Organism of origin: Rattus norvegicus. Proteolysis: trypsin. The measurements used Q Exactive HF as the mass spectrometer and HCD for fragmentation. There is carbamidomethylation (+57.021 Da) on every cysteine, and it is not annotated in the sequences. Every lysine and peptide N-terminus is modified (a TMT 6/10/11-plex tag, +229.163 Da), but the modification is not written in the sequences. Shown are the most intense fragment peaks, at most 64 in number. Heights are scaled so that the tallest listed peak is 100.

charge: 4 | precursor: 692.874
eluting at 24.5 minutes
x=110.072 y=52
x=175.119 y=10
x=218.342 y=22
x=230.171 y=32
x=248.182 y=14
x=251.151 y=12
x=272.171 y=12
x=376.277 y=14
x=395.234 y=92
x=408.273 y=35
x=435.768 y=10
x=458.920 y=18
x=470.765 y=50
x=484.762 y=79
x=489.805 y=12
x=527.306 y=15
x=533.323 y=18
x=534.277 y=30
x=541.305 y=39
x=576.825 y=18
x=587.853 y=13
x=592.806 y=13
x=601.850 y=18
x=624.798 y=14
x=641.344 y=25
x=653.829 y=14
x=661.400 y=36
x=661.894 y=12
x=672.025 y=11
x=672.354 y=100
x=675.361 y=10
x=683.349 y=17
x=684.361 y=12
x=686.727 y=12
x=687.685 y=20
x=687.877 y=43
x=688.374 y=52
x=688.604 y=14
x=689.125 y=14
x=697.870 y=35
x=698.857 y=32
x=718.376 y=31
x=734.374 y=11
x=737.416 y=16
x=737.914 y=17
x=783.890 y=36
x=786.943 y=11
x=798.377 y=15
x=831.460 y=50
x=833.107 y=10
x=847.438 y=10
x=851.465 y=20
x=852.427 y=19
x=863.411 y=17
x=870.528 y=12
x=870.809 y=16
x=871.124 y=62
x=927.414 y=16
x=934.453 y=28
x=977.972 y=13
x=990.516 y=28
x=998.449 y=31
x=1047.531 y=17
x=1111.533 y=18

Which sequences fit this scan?
KVEYSHGDVVEYDCKPR
ID confidence: 0.99
Next best: n/a

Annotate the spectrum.
H immonium (110.072) | y1+ (175.119) | cleaved tag (230.171) | y2+ (272.171) | y4++ (395.234) | b3++ (408.273) | b8+++ (458.920) | b4++ (489.805) | b5++ (533.323) | y6++ (534.277) | b6++ (601.850) | b8++ (687.877) | parent-H2O++++ (688.374) | y9++ (697.870) | b9++ (737.416) | b9++ isotope (737.914) | y11++ (783.890) | b10++ (786.943) | b15+++ (833.107) | b11++ (851.465) | y12++ (852.427) | b13++ (990.516)
Further peaks fit a co-eluting peptide: YSTHLHLAEDCM[Oxidation]K (3+), giving y1+ (376.277) | b4+ (718.376) | b5+ (831.460) | y5+ (927.414) | y6+ (998.449) | y7+ (1111.533)